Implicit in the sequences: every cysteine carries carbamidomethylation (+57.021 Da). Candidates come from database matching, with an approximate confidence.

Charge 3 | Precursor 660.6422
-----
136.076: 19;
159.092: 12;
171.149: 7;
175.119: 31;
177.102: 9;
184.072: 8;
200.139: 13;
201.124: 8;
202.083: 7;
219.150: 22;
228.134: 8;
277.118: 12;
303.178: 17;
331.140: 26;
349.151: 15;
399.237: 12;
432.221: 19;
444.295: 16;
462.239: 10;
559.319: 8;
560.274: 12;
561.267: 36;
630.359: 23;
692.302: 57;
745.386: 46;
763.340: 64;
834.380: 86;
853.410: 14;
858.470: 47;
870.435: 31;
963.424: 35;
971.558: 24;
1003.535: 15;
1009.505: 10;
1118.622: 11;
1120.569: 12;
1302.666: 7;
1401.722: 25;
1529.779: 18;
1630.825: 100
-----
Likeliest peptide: NIK[Carbamyl]VDEAGFEAAMEEQR, 90%
Calculated mass: 1978.9055 Da | Mass error: -0.3 ppm | Matched intensity: 46% | Source protein: Alanine--tRNA ligase (alaS, A0A7H8UDQ4) | Protein positions: 417-433 | Observed mass: 1978.905 Da
Peak identities: 175.119 is y1+; 303.178 is y2+; 432.221 is y3+; 561.267 is y4+; 692.302 is y5+; 763.340 is y6+; 834.380 is y7+; 963.424 is y8+; 228.134 is b2+; 399.237 is b3+; 870.435 is b8+; 853.410 is b8-NH3+; 200.139 is a2+; 277.118 is internal FE

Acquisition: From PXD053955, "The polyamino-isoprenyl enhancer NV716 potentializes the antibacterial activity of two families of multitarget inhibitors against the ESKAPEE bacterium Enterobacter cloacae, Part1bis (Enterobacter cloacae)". Organism of origin: Enterobacter cloacae. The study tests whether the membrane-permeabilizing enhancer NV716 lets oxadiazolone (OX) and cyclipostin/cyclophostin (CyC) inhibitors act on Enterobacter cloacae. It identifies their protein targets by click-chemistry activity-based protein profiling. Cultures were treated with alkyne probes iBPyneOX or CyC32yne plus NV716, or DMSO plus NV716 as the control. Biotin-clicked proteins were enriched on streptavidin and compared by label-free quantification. Recorded for this sample: strain: ATCC 23355; material: cell lysate; extract: streptavidin enrichment of click-labelled proteins. The protease used was trypsin. Spectrometer: Q Exactive Plus. Multiply charged fragments may be listed at their singly charged m/z, since the data were charge-deconvoluted.